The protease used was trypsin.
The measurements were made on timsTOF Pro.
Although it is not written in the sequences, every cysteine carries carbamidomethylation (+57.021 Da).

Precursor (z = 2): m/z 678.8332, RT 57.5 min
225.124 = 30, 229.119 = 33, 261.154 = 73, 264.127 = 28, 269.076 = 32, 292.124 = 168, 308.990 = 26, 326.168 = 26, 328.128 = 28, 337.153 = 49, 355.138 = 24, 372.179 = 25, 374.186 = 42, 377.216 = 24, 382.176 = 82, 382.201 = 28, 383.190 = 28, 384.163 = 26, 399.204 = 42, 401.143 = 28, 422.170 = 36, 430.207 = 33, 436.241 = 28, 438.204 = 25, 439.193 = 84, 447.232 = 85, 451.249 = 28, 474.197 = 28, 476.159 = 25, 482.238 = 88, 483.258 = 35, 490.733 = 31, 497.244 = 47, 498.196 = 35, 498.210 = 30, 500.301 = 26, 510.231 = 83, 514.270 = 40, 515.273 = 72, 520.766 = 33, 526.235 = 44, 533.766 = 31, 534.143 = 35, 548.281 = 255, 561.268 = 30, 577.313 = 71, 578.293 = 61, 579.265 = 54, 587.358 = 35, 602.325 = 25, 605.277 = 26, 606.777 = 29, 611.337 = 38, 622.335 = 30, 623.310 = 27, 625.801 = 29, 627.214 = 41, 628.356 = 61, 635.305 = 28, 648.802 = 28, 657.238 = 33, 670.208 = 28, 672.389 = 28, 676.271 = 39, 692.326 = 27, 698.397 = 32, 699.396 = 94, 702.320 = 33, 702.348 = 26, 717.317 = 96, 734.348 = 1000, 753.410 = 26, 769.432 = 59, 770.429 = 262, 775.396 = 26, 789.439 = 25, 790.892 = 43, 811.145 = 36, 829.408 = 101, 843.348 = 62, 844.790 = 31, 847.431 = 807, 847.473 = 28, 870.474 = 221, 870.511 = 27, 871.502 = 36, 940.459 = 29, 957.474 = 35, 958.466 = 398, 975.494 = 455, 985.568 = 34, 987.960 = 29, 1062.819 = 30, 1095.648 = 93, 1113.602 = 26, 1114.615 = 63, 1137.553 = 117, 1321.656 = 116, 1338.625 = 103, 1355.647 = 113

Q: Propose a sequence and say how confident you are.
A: {"AFYQIGETWNK": "99%"}

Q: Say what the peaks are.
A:
| m/z | ion |
|---|---|
| 261.154 | y2+ |
| 447.232 | y3+ |
| 548.281 | y4+ |
| 734.348 | y6+ |
| 847.431 | y7+ |
| 975.494 | y8+ |
| 382.176 | b3+ |
| 510.231 | b4+ |
| 623.310 | b5+ |
| 430.207 | y3-NH3+ |
| 717.317 | y6-NH3+ |
| 829.408 | y7-H2O+ |
| 957.474 | y8-H2O+ |
| 958.466 | y8-NH3+ |
| 561.268 | y9-NH3++ |
| 482.238 | a4+ |
| 439.193 | internal FYQ |
| 474.197 | internal GETW |
Another precursor seems to contribute: EIELTAALPNQR, 2+, precursor 677.87. Ions: y4+ 514.270, y6+ 698.397, y7+ 769.432, y8+ 870.474